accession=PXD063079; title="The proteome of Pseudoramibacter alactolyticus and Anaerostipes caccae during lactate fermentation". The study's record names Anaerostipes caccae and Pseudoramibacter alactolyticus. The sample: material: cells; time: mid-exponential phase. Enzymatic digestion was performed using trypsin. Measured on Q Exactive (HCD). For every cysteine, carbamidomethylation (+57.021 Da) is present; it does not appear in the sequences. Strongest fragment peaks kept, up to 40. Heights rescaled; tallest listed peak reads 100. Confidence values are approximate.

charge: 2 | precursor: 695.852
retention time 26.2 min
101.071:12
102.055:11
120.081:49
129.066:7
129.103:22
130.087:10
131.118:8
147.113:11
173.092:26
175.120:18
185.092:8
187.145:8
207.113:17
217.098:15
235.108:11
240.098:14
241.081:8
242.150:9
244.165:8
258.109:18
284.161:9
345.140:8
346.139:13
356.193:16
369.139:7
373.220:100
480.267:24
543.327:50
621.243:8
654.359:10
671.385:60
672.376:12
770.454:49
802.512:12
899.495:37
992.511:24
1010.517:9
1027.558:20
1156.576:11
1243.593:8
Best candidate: FSEQEVQGIPTR
Probability correct: 0.99
Elemental formula: C60H95N17O21 | Bond coverage: 8 of 11 | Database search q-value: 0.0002 | Neutral mass: 1389.689 Da | Order not fixed by the main ion series: F1-S2, G8-I9, P10-T11
Assigned peaks: [(175.120, "y1"), (373.220, "y3"), (543.327, "y5"), (671.385, "y6"), (770.454, "y7"), (899.495, "y8"), (1027.558, "y9"), (235.108, "b2"), (356.193, "y3-NH3"), (654.359, "y6-NH3"), (217.098, "b2-H2O"), (346.139, "b3-H2O"), (207.113, "a2"), (240.098, "internal EQ-H2O"), (258.109, "internal EQ"), (345.140, "internal SEQ"), (101.071, "imm(Q)"), (102.055, "imm(E)"), (120.081, "imm(F)")]